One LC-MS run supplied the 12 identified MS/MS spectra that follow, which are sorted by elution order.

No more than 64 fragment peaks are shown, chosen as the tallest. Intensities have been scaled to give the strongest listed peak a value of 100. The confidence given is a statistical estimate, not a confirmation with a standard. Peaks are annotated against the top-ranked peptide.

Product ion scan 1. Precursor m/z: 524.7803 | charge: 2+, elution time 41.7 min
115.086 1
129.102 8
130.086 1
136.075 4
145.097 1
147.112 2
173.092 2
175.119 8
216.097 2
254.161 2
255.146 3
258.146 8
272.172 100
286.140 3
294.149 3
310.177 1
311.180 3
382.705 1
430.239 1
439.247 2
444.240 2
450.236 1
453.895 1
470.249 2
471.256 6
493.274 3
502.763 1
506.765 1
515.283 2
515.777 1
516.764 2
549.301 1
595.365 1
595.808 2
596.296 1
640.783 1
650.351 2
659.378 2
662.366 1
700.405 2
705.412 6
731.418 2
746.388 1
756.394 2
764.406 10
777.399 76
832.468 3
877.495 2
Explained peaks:
- 175.119: y1
- 272.172: y2
- 662.366: b6
- 777.399: b7
- 254.161: y2-H2O
- 255.146: y2-NH3
- 515.777: parent-H2O(2+)
- 136.075: immonium Y
First choice: AGYLTRDPR (fairly confident)
Formula: C45H73N15O14 | Bond coverage: 3 of 8 | Species: [Clostridium] asparagiforme

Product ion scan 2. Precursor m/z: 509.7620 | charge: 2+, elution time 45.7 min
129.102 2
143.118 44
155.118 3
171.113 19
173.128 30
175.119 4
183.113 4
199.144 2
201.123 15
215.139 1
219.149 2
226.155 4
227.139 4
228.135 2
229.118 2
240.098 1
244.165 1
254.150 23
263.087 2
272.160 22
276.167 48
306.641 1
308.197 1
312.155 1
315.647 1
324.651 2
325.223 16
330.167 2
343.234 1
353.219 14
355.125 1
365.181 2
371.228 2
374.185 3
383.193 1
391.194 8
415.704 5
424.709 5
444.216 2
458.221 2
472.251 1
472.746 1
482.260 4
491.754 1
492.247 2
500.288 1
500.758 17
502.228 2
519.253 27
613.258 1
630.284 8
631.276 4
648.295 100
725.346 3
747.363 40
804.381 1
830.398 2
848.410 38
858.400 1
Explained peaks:
- 175.119: y1
- 276.167: y2
- 391.194: y3
- 519.253: y4
- 648.295: y5
- 324.651: y5(2+)
- 747.363: y6
- 374.185: y6(2+)
- 848.410: y7
- 424.709: y7(2+)
- 171.113: b2
- 272.160: b3
- 371.228: b4
- 502.228: y4-NH3
- 630.284: y5-H2O
- 315.647: y5-H2O(2+)
- 365.181: y6-H2O(2+)
- 830.398: y7-H2O
- 415.704: y7-H2O(2+)
- 254.150: b3-H2O
- 353.219: b4-H2O
- 482.260: b5-H2O
- 725.346: b7-H2O
- 143.118: a2
- 244.165: a3
- 343.234: a4
- 500.758: parent-H2O(2+)
- 173.128: internal-TV-CO
- 183.113: internal-TV-H2O
- 201.123: internal-TV
- 215.139: internal-LT
- 229.118: internal-VE
- 312.155: internal-TVE-H2O
- 330.167: internal-TVE
- 458.221: internal-TVEQ
First choice: GLTVEQDTR (confident)
Formula: C41H71N13O17 | Bond coverage: 7 of 8 | Species: [Clostridium] asparagiforme

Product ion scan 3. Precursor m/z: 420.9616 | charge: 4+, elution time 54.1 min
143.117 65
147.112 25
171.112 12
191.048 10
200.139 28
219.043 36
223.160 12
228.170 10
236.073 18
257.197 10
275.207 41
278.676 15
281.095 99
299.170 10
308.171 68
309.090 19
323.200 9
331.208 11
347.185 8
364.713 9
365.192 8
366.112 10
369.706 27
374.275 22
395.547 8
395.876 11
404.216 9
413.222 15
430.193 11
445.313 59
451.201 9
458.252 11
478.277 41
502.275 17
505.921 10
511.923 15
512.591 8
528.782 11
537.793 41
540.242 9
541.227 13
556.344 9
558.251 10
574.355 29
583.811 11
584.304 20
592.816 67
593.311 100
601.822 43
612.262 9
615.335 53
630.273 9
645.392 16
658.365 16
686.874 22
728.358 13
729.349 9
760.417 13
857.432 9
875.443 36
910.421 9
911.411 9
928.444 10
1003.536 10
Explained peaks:
- 147.112: y1
- 275.207: y2
- 374.275: y3
- 445.313: y4
- 223.160: y4(2+)
- 574.355: y5
- 645.392: y6
- 323.200: y6(2+)
- 760.417: y7
- 875.443: y8
- 1003.536: y9
- 502.275: y9(2+)
- 537.793: y10(2+)
- 601.822: y11(2+)
- 658.365: y12(2+)
- 686.874: y13(2+)
- 458.252: y13(3+)
- 511.923: y14(3+)
- 309.090: b2
- 366.112: b3
- 257.197: y2-H2O
- 556.344: y5-H2O
- 278.676: y5-H2O(2+)
- 857.432: y8-H2O
- 528.782: y10-H2O(2+)
- 592.816: y11-H2O(2+)
- 593.311: y11-NH3(2+)
- 281.095: a2
- 143.117: internal-GI-CO
- 171.112: internal-GI
- 191.048: internal-C[+58.0055]G-CO
- 200.139: internal-AK
- 219.043: internal-C[+58.0055]G
- 228.170: internal-VK
- 299.170: internal-GIQ
- 430.193: internal-AKDD
First choice: FC[+58.0055]GIQAKDDAEAVKK (fairly confident)
Probable second peptide in the scan: NLHFGVR (2+, m/z 421.74): y3 331.208, b3 365.192, y4 478.277, y5 615.335

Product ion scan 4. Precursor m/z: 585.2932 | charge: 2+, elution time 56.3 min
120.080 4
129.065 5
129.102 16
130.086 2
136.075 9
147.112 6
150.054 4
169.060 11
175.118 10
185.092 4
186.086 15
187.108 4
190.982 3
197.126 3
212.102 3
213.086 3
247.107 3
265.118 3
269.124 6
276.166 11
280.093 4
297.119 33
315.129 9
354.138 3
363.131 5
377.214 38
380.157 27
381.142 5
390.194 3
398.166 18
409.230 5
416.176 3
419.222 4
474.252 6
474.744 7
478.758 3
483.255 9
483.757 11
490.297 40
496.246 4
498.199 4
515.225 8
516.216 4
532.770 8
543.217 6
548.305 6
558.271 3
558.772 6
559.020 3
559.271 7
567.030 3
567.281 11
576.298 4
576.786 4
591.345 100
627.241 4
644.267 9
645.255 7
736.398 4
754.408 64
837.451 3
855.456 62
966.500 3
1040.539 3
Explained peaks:
- 175.118: y1
- 276.166: y2
- 377.214: y3
- 490.297: y4
- 591.345: y5
- 754.408: y6
- 855.456: y7
- 1040.539: y9
- 315.129: b3
- 416.176: b4
- 736.398: y6-H2O
- 837.451: y7-H2O
- 419.222: y7-H2O(2+)
- 483.255: y8-H2O(2+)
- 169.060: b2-H2O
- 297.119: b3-H2O
- 398.166: b4-H2O
- 186.086: internal-GQ
- 247.107: internal-TY-H2O
- 265.118: internal-TY
- 136.075: immonium Y
- 483.757: y8-H2O(2+)+i
First choice: EGQTYTLTTR (confident)
Formula: C49H80N14O19 | Bond coverage: 8 of 9

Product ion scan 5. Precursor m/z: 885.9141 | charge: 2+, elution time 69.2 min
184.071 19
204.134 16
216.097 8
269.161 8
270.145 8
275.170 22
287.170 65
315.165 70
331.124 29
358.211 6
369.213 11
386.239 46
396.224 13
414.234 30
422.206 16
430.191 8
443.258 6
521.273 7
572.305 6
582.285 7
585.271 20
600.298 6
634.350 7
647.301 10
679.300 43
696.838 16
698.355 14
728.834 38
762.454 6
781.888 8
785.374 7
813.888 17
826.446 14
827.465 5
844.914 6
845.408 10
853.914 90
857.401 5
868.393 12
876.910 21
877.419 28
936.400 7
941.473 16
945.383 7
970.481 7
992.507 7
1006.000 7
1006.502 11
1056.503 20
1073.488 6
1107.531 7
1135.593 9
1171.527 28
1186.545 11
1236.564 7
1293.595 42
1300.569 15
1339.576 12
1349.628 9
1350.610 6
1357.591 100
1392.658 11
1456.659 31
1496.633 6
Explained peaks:
- 204.134: y2
- 275.170: y3
- 422.206: y4
- 585.271: y5
- 698.355: y6
- 826.446: y7
- 941.473: y8
- 1056.503: y9
- 1171.527: y10
- 1300.569: y11
- 1357.591: y12
- 679.300: y12(2+)
- 1456.659: y13
- 728.834: y13(2+)
- 785.374: y14(2+)
- 813.888: y15(2+)
- 857.401: y16(2+)
- 315.165: b4
- 414.234: b5
- 600.298: b7
- 945.383: b10
- 1186.545: b12
- 1349.628: b13
- 521.273: y5-CH4SO
- 634.350: y6-CH4SO
- 762.454: y7-CH4SO
- 992.507: y9-CH4SO
- 1107.531: y10-CH4SO
- 1236.564: y11-CH4SO
- 1293.595: y12-CH4SO
- 1339.576: y12-H2O
- 647.301: y12-CH4SO(2+)
- 1392.658: y13-CH4SO
- 696.838: y13-CH4SO(2+)
- 781.888: y15-CH4SO(2+)
- 184.071: b3-H2O
- 396.224: b5-H2O
- 582.285: b7-H2O
- 287.170: a4
- 386.239: a5
- 572.305: a7
- 853.914: parent-CH4SO(2+)
- 876.910: parent-H2O(2+)
- 877.419: parent-H2O(2+)+i
First choice: GSGLVGEDDDKLYM[Oxidation]AGK (confident)
Formula: C74H119N19O29S | Bond coverage: 15 of 16 | Species: [Clostridium] asparagiforme

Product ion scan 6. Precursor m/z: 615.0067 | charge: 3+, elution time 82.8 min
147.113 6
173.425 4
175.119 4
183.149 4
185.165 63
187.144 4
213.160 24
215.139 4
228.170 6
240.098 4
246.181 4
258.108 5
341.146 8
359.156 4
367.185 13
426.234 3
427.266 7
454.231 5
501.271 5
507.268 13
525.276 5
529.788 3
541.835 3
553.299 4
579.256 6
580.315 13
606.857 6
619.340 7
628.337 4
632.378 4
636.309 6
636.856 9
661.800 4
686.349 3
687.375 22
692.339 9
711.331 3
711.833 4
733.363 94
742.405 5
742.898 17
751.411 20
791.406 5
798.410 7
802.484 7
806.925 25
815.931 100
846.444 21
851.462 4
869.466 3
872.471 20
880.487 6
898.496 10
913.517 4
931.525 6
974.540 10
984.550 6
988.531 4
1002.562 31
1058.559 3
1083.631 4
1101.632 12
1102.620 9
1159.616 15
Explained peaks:
- 175.119: y1
- 507.268: y4
- 636.309: y5
- 733.363: y6
- 367.185: y6(2+)
- 846.444: y7
- 974.540: y8
- 1159.616: y10
- 580.315: y10(2+)
- 636.856: y11(2+)
- 687.375: y12(2+)
- 751.411: y13(2+)
- 501.271: y13(3+)
- 815.931: y14(2+)
- 872.471: y15(2+)
- 213.160: b2
- 869.466: b8
- 628.337: y11-NH3(2+)
- 742.405: y13-H2O(2+)
- 742.898: y13-NH3(2+)
- 806.925: y14-H2O(2+)
- 553.299: b5-H2O
- 851.462: b8-H2O
- 185.165: a2
- 187.144: internal-TI-CO
- 215.139: internal-TI
- 240.098: internal-EQ-H2O
- 258.108: internal-EQ
- 341.146: internal-EQT-H2O
- 359.156: internal-EQT
- 427.266: internal-IGQK
First choice: VIEQTIGQKLPEGFQR (confident)
Formula: C82H135N23O25 | Bond coverage: 12 of 15
Probable second peptide in the scan: VAGPLVIAEGM[Oxidation]R (2+, m/z 614.84): y5 579.256, y6 692.339, y7 791.406, y10 1058.559

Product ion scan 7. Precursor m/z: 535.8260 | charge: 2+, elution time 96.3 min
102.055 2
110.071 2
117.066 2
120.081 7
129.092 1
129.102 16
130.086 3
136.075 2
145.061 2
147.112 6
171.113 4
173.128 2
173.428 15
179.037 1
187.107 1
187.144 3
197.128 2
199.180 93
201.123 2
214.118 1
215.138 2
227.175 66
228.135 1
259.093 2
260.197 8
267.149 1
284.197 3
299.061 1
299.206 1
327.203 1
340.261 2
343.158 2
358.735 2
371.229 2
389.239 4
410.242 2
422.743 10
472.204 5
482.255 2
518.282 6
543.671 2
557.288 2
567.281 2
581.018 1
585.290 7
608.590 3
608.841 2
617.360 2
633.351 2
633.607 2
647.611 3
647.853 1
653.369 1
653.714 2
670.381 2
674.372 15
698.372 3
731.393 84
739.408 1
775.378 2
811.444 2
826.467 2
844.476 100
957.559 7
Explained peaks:
- 147.112: y1
- 260.197: y2
- 389.239: y3
- 518.282: y4
- 674.372: y6
- 731.393: y7
- 844.476: y8
- 422.743: y8(2+)
- 957.559: y9
- 227.175: b2
- 340.261: b3
- 129.102: y1-H2O
- 130.086: y1-NH3
- 371.229: y3-H2O
- 826.467: y8-H2O
- 199.180: a2
- 171.113: internal-IG
- 214.118: internal-GGV
- 228.135: internal-IGG
- 259.093: internal-EE
- 284.197: internal-LIG
- 327.203: internal-IGGV
- 102.055: immonium E
First choice: LLIGGVEELK (confident)
Formula: C49H87N11O15 | Bond coverage: 8 of 9

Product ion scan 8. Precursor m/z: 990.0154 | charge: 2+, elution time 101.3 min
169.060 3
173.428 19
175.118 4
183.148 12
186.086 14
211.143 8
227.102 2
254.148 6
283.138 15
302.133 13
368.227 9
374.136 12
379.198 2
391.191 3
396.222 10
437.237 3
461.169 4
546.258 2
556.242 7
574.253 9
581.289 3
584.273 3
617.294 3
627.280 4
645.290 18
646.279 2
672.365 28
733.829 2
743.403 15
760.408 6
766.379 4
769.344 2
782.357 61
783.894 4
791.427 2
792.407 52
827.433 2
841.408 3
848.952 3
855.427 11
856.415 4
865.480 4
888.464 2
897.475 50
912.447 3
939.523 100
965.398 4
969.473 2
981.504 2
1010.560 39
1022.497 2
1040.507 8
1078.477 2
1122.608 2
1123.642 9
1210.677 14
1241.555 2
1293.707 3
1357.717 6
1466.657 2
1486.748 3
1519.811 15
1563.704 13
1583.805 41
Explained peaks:
- 175.118: y1
- 391.191: y3
- 672.365: y6
- 743.403: y7
- 939.523: y9
- 1010.560: y10
- 1123.642: y11
- 1210.677: y12
- 1357.717: y13
- 1486.748: y14
- 1583.805: y15
- 792.407: y15(2+)
- 848.952: y16(2+)
- 897.475: y17(2+)
- 186.086: b2
- 283.138: b3
- 396.222: b4
- 769.344: b7
- 969.473: b9
- 1040.507: b10
- 1293.707: y13-CH4SO
- 1519.811: y15-CH4SO
- 760.408: y15-CH4SO(2+)
- 783.894: y15-NH3(2+)
- 865.480: y17-CH4SO(2+)
- 888.464: y17-H2O(2+)
- 169.060: b2-NH3
- 379.198: b4-NH3
- 1022.497: b10-H2O
- 368.227: a4
- 981.504: parent-NH3(2+)
- 183.148: internal-PL-CO
- 211.143: internal-PL
- 227.102: internal-PE
- 374.136: internal-PEM[Oxidation]
- 437.237: internal-PLPE
- 461.169: internal-PEM[Oxidation]S
- 574.253: internal-PEM[Oxidation]SL
- 584.273: internal-PLPEM[Oxidation]
- 645.290: internal-PEM[Oxidation]SLA
First choice: GQPLPEM[Oxidation]SLAPVAPALSER (confident)
Formula: C86H143N23O28S | Bond coverage: 13 of 18 | Species: [Clostridium] asparagiforme

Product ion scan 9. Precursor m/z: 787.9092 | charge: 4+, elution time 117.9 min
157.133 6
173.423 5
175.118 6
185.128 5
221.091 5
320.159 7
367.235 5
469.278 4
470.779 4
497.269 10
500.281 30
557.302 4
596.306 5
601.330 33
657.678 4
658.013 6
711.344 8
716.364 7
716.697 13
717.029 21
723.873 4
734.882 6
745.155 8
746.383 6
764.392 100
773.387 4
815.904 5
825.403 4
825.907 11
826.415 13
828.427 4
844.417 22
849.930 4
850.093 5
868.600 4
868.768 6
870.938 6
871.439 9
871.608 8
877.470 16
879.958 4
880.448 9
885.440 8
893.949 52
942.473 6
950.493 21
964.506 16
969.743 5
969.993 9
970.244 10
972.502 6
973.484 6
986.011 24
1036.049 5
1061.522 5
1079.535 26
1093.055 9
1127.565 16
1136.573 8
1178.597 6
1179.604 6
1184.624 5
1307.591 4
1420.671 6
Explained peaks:
- 175.118: y1
- 500.281: y4
- 601.330: y5
- 764.392: y6
- 877.470: y7
- 964.506: y8
- 1079.535: y9
- 1178.597: y10
- 221.091: b2
- 320.159: b3
- 1307.591: b12
- 1420.671: b13
- 815.904: b15(2+)
- 844.417: b16(2+)
- 893.949: b17(2+)
- 596.306: b17(3+)
- 950.493: b18(2+)
- 986.011: b19(2+)
- 657.678: b19(3+)
- 1093.055: b21(2+)
- 1136.573: b22(2+)
- 850.093: b24(3+)
- 746.383: y6-H2O
- 1061.522: y9-H2O
- 885.440: b17-NH3(2+)
- 1127.565: b22-H2O(2+)
- 157.133: internal-IA-CO
- 185.128: internal-IA
- 367.235: internal-PIGV
- 658.013: b19(3+)+i
- 1179.604: y10+i
First choice: GYVSADKNKNDDLPIGVIAVDSIYTPVER (confident)
Formula: C139H222N36O47 | Bond coverage: 16 of 28 | Species: [Clostridium] asparagiforme

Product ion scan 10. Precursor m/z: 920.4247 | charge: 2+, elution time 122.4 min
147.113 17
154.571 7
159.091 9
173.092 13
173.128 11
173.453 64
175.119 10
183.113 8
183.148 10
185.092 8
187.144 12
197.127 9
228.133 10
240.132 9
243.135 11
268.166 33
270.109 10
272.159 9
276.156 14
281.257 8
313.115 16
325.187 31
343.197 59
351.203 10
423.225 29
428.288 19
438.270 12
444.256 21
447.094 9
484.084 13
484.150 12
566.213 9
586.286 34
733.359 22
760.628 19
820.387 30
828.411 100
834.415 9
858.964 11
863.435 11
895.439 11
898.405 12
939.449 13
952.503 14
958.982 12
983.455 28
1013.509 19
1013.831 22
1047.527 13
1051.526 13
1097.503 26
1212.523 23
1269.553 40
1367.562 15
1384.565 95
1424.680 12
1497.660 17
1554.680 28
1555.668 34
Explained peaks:
- 147.113: y1
- 276.156: y2
- 423.225: y3
- 586.286: y4
- 733.359: y5
- 820.387: y6
- 983.455: y7
- 1097.503: y8
- 1212.523: y9
- 1269.553: y10
- 1384.565: y11
- 1497.660: y12
- 1554.680: y13
- 173.092: b2
- 343.197: b4
- 1367.562: y11-NH3
- 268.166: b3-H2O
- 325.187: b4-H2O
- 438.270: b5-H2O
- 272.159: internal-TIG
First choice: ATIGIDGDNYSFYFEK (confident)
Formula: C85H118N18O28 | Bond coverage: 14 of 15 | Species: Enterocloster citroniae

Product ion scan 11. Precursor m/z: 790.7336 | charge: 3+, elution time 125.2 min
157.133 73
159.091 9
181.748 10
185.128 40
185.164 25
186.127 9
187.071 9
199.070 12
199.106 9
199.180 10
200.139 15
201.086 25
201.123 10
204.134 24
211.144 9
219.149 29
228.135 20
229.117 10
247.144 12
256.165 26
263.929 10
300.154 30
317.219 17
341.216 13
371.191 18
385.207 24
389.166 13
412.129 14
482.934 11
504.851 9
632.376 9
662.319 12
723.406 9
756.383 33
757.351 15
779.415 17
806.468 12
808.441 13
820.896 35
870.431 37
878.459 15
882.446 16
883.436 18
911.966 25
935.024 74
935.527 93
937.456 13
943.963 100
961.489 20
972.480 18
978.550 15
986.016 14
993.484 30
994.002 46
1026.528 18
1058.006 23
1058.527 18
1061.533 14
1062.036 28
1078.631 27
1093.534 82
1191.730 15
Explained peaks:
- 204.134: y2
- 317.219: y3
- 978.550: y9
- 756.383: y14(2+)
- 820.896: y15(2+)
- 870.431: y16(2+)
- 943.963: y17(2+)
- 993.484: y18(2+)
- 1058.006: y19(2+)
- 1093.534: y20(2+)
- 185.128: b2
- 256.165: b3
- 385.207: b4
- 911.966: y17-CH4SO(2+)
- 1061.533: y20-CH4SO(2+)
- 157.133: a2
- 300.154: internal-AEV
- 1062.036: y20-CH4SO(2+)+i
First choice: AIAEVFVEAM[Oxidation]GEEGKYAELLGK (fairly confident)
Formula: C106H168N24O35S | Bond coverage: 10 of 21 | Species: Enterocloster hominis

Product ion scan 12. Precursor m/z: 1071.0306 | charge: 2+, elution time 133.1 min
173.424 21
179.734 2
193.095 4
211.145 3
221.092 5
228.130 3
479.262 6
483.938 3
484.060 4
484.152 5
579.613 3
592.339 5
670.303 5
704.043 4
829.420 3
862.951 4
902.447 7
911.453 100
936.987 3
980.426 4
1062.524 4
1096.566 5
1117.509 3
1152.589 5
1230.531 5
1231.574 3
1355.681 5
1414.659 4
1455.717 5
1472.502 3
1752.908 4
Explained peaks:
- 479.262: y4
- 592.339: y5
- 1152.589: y10
- 1455.717: y13
- 911.453: y17(2+)
- 221.092: b2
- 902.447: y17-H2O(2+)
- 193.095: a2
- 1062.524: parent-NH3(2+)
First choice: GYVPPTATSDGFNEIIANFK (fairly confident)
Formula: C98H145N23O31 | Bond coverage: 6 of 19 | Species: [Clostridium] asparagiforme

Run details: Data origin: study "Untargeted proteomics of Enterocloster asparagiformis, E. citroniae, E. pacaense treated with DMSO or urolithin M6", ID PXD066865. Sample conditions: material: cell lysate; treatment: vehicle (DMSO); time: 4 h. Protease for the digest: trypsin. These spectra were measured on Orbitrap Fusion.